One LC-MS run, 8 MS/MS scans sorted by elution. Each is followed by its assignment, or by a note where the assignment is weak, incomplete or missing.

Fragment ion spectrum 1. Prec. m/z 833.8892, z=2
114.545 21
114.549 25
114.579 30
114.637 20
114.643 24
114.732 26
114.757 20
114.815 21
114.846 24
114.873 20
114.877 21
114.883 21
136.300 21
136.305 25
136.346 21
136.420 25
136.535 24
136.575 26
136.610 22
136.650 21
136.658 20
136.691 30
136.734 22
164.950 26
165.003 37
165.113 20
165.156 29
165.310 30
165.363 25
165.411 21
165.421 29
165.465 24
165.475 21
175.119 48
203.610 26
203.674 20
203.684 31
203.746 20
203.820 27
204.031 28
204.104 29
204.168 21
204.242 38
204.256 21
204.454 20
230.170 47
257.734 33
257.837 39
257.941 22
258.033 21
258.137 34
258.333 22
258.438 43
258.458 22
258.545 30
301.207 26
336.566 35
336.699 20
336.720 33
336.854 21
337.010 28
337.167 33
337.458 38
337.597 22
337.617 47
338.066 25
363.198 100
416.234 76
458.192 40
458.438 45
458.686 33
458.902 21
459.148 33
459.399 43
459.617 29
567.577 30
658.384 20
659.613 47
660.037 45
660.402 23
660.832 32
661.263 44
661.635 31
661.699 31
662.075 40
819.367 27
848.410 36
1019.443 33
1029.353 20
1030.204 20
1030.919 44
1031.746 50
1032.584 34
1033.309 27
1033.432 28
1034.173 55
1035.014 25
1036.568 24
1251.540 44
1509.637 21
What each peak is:
  175.12 y(1)
  230.17 whole tag
  301.21 b(1)
  363.20 y(3)
  416.23 b(2)
  819.37 b(6)
  848.41 y(8)
  1019.44 b(8)
  1251.54 y(12)
Rank 1: [TMT6plex]-ADSSNDEAVADTSR
Posterior probability: 90%
Alternative assignments: n/a

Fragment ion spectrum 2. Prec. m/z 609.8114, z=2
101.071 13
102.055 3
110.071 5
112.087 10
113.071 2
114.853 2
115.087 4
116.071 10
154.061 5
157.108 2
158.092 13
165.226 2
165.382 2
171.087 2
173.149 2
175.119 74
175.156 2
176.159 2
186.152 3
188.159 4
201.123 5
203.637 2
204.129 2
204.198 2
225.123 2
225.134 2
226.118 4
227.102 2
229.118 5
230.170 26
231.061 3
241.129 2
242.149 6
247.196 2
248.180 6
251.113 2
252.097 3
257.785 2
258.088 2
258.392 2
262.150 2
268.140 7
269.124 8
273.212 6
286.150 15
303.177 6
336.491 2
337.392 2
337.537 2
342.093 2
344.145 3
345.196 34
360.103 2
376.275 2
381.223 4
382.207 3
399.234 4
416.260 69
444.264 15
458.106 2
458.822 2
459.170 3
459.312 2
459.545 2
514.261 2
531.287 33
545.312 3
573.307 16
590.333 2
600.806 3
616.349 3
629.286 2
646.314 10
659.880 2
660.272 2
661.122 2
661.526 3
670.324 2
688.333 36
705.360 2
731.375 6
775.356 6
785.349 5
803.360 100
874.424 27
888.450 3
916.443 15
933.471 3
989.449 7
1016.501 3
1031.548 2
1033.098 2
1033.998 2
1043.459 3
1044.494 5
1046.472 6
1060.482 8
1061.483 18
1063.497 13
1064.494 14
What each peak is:
  101.07 imm Q
  102.06 imm E
  112.09 imm R-NH3
  157.11 y(1)-H2O
  158.09 y(1)-NH3
  175.12 y(1)
  201.12 int(VE-CO)
  229.12 int(VE)
  230.17 whole tag
  231.06 int(DD)
  242.15 int(LQ)
  286.15 y(2)-NH3
  303.18 y(2)
  342.09 int(EDD-H2O)
  344.15 int(VED)
  345.20 b(1)
  360.10 int(EDD)
  399.23 y(3)-NH3
  416.26 y(3)
  444.26 b(2)
  459.17 int(VEDD)
  514.26 y(4)-NH3
  531.29 y(4)
  545.31 a(3)
  573.31 b(3)
  600.81 precursor-H2O^2+
  629.29 y(5)-NH3
  646.31 y(5)
  670.32 b(4)-H2O
  688.33 b(4)
  775.36 y(6)
  785.35 b(5)-H2O
  803.36 b(5)
  874.42 y(7)
  888.45 a(6)
  916.44 b(6)
  1016.50 a(7)
  1044.49 b(7)
Rank 1: [TMT6plex]-DVEDDLQR
Posterior probability: 99%
Alternative assignments: n/a

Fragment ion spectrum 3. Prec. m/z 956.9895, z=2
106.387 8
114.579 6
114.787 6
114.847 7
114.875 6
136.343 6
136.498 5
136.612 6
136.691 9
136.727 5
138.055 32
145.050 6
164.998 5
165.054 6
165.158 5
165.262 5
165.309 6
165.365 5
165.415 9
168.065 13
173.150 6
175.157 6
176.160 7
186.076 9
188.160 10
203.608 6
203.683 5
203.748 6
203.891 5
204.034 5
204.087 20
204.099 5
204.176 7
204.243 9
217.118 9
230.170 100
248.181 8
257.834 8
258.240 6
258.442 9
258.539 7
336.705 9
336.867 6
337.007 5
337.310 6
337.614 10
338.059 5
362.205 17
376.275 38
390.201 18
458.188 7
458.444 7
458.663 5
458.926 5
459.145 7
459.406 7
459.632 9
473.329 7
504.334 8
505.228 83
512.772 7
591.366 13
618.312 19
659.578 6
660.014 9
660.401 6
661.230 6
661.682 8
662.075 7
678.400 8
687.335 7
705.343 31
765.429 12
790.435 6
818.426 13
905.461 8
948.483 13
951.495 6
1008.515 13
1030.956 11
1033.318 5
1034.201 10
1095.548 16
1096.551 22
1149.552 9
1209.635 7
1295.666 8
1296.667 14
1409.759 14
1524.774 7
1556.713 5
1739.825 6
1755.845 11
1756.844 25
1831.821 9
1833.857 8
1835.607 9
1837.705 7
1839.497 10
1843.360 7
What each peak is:
  230.17 whole tag
  362.21 a(1)
  376.28 y(1)
  390.20 b(1)
  504.33 y(2)
  505.23 b(2)
  591.37 y(3)
  618.31 b(3)
  678.40 y(4)
  687.34 b(4)-H2O
  705.34 b(4)
  765.43 y(5)
  790.44 a(5)
  818.43 b(5)
  905.46 b(6)
  951.50 y(7)
  1008.52 y(8)
  1095.55 y(9)
  1096.55 y(9) iso1
  1295.67 y(11)
Rank 1: [TMT6plex]-C[Carbamidomethyl]DLSLSGGESSSQK[TMT6plex]
Posterior probability: 99%
Alternative assignments: n/a

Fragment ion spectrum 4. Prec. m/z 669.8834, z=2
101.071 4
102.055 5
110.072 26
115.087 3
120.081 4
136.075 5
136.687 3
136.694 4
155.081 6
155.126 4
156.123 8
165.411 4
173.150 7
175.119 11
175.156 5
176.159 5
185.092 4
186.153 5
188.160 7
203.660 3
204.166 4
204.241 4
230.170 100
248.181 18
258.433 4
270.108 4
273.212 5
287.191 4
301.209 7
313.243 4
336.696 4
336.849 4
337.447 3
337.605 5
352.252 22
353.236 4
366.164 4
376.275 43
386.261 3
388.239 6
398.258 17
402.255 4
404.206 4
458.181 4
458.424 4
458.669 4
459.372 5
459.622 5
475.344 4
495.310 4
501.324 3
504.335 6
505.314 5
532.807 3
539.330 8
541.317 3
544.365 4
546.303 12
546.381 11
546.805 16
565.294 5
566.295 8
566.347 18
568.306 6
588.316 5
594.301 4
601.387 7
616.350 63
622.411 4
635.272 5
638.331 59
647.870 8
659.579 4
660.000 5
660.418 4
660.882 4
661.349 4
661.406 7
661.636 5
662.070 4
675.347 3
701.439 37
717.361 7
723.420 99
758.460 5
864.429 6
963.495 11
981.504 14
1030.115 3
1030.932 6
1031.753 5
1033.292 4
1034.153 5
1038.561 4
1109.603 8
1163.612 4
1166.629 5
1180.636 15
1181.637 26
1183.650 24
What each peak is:
  102.06 imm E
  120.08 imm F
  230.17 whole tag
  273.21 a(1)
  301.21 b(1)
  376.28 y(1)
  402.26 b(2)
  475.34 y(2)
  588.32 b(4)
  622.41 y(3)
  660.88 precursor-H2O^2+
  717.36 b(5)
  864.43 b(6)
  963.50 b(7)
  1038.56 y(7)
Rank 1: [TMT6plex]-ATGEEFVK[TMT6plex]
Posterior probability: 75%
Alternative assignments: [TMT6plex]-ASEEAFVK[TMT6plex], probability 10%
More than one sequence is compatible with the scan.

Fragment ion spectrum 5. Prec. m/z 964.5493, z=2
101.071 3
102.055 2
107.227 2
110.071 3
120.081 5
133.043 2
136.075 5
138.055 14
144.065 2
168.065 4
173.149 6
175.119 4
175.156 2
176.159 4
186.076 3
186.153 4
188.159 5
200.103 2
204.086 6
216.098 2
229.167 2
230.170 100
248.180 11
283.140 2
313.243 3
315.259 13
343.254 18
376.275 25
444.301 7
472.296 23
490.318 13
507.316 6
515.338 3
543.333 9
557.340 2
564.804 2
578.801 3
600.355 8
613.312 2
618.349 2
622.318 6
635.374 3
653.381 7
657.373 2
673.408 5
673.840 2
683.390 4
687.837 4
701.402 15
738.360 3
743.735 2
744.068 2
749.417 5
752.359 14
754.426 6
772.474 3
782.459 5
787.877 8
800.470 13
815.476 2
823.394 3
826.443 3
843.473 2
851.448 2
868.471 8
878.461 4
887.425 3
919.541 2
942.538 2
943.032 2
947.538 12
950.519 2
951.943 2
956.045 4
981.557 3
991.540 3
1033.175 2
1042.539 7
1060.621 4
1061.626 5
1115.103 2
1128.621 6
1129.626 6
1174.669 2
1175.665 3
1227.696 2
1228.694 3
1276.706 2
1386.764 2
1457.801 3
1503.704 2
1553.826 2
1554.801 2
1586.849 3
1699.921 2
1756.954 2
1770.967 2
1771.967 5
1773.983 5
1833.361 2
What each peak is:
  102.06 imm E
  120.08 imm F
  136.08 imm Y
  230.17 whole tag
  315.26 a(1)
  343.25 b(1)
  376.28 y(1)
  444.30 a(2)
  472.30 b(2)
  490.32 y(2)
  515.34 a(3)
  543.33 b(3)
  600.36 b(4)
  635.37 y(3)-H2O
  653.38 y(3)
  673.41 a(5)
  683.39 b(5)-H2O
  701.40 b(5)
  754.43 y(4)
  772.47 a(6)
  782.46 b(6)-H2O
  800.47 b(6)
  851.45 y(5)-NH3
  868.47 y(5)
  919.54 a(7)
  947.54 b(7)
  981.56 y(6)
  1060.62 b(8)
  1128.62 y(7)
  1129.63 y(7) iso1
  1174.67 b(9)
  1227.70 y(8)
Rank 1: [TMT6plex]-LEAGTVFINTYNK[TMT6plex]
Posterior probability: 99%
Alternative assignments: n/a

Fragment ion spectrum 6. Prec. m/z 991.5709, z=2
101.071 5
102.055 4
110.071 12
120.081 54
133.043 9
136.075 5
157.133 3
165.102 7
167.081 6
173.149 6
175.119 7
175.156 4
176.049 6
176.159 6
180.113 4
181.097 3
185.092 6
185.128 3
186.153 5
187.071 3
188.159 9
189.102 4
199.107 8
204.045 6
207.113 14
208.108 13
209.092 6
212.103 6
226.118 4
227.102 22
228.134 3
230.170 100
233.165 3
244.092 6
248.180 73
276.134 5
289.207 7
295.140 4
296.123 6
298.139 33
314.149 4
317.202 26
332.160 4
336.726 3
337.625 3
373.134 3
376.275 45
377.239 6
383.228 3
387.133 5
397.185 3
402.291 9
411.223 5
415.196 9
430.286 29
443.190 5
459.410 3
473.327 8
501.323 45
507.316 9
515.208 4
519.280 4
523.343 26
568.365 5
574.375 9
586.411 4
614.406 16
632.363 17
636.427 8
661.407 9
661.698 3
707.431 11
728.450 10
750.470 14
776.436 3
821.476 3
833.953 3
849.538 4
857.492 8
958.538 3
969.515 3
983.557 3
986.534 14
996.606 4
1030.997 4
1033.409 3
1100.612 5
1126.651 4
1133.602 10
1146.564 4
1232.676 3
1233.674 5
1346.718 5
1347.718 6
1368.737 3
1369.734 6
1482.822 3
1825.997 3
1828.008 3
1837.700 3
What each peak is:
  102.06 imm E
  120.08 imm F
  230.17 whole tag
  289.21 a(1)
  317.20 b(1)
  373.13 int(NEE)
  376.28 y(1)
  402.29 a(2)
  430.29 b(2)
  473.33 a(3)
  501.32 b(3)
  523.34 y(2)
  586.41 a(4)
  614.41 b(4)
  636.43 y(3)
  728.45 b(5)
  750.47 y(4)
  849.54 y(5)
  857.49 b(6)
  958.54 a(7)
  969.52 b(7)-NH3
  986.53 b(7)
  996.61 y(6)
  1133.60 b(8)
  1232.68 b(9)
  1346.72 b(10)
  1347.72 b(10) iso1
  1368.74 y(9)
Rank 1: [TMT6plex]-SLAINEEFVNIFK[TMT6plex]
Posterior probability: 99%
Alternative assignments: n/a

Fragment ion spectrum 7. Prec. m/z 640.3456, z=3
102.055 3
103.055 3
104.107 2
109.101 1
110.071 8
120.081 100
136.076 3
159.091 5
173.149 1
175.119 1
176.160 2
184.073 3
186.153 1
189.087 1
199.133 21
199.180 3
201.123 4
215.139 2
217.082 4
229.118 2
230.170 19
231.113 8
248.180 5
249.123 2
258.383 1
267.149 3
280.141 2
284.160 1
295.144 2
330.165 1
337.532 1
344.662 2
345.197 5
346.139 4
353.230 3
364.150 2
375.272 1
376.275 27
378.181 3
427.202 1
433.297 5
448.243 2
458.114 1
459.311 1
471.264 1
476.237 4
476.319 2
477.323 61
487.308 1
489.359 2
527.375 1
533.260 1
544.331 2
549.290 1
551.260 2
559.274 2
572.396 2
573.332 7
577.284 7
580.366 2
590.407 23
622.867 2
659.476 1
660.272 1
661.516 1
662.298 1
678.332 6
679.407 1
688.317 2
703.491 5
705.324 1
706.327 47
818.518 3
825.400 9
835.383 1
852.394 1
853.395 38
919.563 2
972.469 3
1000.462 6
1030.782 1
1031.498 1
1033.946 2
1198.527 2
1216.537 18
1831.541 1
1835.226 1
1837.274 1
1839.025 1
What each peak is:
  102.06 imm E
  120.08 imm F
  189.09 int(TD-CO)
  201.12 int(DL-CO)
  215.14 int(IT)
  217.08 int(TD)
  229.12 int(DL)
  230.17 whole tag
  231.11 int(FT-H2O)
  249.12 int(FT)
  267.15 int(FF-CO)
  295.14 int(FF)
  330.17 int(TDL)
  345.20 b(1)
  346.14 int(FTD-H2O)
  364.15 int(FTD)
  376.28 y(1)
  448.24 a(2)
  459.31 y(2)-H2O
  476.24 b(2)
  477.32 y(2)
  549.29 a(3)
  559.27 b(3)-H2O
  572.40 y(3)-H2O
  577.28 b(3)
  590.41 y(3)
  678.33 a(4)
  688.32 b(4)-H2O
  703.49 y(4)
  706.33 b(4)
  818.52 y(5)
  825.40 a(5)
  835.38 b(5)-H2O
  853.40 b(5)
  919.56 y(6)
  972.47 a(6)
  1000.46 b(6)
  1198.53 b(8)-H2O
  1216.54 b(8)
Rank 1: [TMT6plex]-DMTEFFTDLITK[TMT6plex]
Posterior probability: 99%
Alternative assignments: n/a

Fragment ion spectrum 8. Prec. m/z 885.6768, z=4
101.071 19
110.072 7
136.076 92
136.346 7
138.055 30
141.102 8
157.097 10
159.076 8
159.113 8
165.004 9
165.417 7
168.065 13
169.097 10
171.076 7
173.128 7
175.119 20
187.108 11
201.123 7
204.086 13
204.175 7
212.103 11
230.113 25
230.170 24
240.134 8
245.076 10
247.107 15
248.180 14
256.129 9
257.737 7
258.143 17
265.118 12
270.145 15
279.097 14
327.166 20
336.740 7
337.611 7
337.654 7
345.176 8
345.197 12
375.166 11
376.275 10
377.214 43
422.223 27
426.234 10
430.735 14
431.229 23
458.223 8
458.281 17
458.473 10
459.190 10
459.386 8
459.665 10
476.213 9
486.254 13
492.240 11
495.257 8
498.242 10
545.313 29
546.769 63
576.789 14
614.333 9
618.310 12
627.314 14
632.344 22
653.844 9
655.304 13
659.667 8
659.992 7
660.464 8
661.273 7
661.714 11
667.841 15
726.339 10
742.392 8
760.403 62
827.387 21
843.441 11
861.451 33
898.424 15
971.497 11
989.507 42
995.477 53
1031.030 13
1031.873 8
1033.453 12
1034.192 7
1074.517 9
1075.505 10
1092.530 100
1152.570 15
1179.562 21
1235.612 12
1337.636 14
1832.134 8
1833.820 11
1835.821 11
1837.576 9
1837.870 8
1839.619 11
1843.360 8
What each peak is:
  101.07 imm Q
  136.08 imm Y
  141.10 int(PA-CO)
  159.08 int(SA)
  159.11 int(VS-CO)
  169.10 int(PA)
  173.13 int(LS-CO)
  175.12 y(1)
  187.11 int(VS)
  201.12 int(LS)
  212.10 int(QT-H2O)
  230.11 int(QT)
  230.17 whole tag
  240.13 int(VSA-H2O)
  245.08 int(DE)
  247.11 int(YT-H2O)
  258.14 int(VSA)
  265.12 int(YT)
  270.15 int(PAT)
  279.10 int(YD)
  345.18 int(SVSA)
  345.20 b(1)
  377.21 y(3)
  458.28 b(2)
  492.24 y(4)
  498.24 y(9)^2+
  545.31 b(3)
  546.77 y(10)^2+
  614.33 b(4)-H2O
  632.34 b(4)
  655.30 y(5)
  726.34 y(6)
  742.39 b(5)-H2O
  760.40 b(5)
  827.39 y(7)
  843.44 b(6)-H2O
  861.45 b(6)
  898.42 y(8)
  971.50 b(7)-H2O
  989.51 b(7)
  995.48 y(9)
  1074.52 y(10)-H2O
  1075.51 y(10)-NH3
  1092.53 y(10)
  1152.57 b(8)
  1179.56 y(11)
  1235.61 b(9)-H2O
  1337.64 y(13)
Rank 1: [TMT6plex]-DLSSQTQYTVSVSAVYDEGTSPPATAYDTTR
Posterior probability: 99%
Alternative assignments: n/a

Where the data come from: Sample species: Mus musculus. The sample: material: primary lung fibroblasts; tmt channels: control, hypoosmotic, hyperosmotic, low temperature, high temperature (duplicates) mixed in one run. Proteins were subjected to digestion with trypsin. Acquisition: HCD on Q Exactive.